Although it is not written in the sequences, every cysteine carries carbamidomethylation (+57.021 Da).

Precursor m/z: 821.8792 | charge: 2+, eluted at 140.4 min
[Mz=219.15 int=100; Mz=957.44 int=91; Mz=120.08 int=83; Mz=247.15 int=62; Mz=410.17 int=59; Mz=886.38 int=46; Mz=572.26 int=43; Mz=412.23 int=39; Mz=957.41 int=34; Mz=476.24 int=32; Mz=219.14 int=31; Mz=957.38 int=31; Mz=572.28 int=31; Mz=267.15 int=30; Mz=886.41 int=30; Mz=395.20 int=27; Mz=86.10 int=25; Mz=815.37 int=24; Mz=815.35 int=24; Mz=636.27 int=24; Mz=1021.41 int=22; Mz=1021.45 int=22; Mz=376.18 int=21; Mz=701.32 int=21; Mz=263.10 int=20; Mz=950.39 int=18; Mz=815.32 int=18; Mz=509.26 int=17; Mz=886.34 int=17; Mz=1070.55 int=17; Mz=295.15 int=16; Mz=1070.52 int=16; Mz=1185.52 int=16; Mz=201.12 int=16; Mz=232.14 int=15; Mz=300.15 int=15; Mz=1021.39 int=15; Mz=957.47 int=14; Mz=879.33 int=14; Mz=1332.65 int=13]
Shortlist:
  VFFDIAANECPM[+15.9949]GR 98%
Mods: oxidation on M12; Elemental formula: C71H107N19O22S2; Mass error: +9.7 ppm; Bond coverage: 8 of 13; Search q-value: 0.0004; Protein: Peptidyl-prolyl cis-trans isomerase (ppia.S, Q8AVP8); Organism: Xenopus laevis; Precursor neutral mass: 1641.744 Da; Order not fixed by the main ion series: V1-F2, F3-D4, N8-E9, P11-M12, G13-R14
Peak annotations: a2 219.15, y9-64 957.44, imm. F 120.08, b2 247.15, int(FFD) 410.17, y8-64 886.38, y4-64 412.23, y4 476.24, imm. L/I 86.10, y7-64 815.35, y5 636.27, y9 1021.41, y6-64 701.32, y8 950.39, b4 509.26, y10-64 1070.52, y2 232.14, y7 879.33

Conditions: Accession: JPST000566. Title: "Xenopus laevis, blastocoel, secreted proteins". This sample is of Xenopus laevis origin. Digestion protease: trypsin.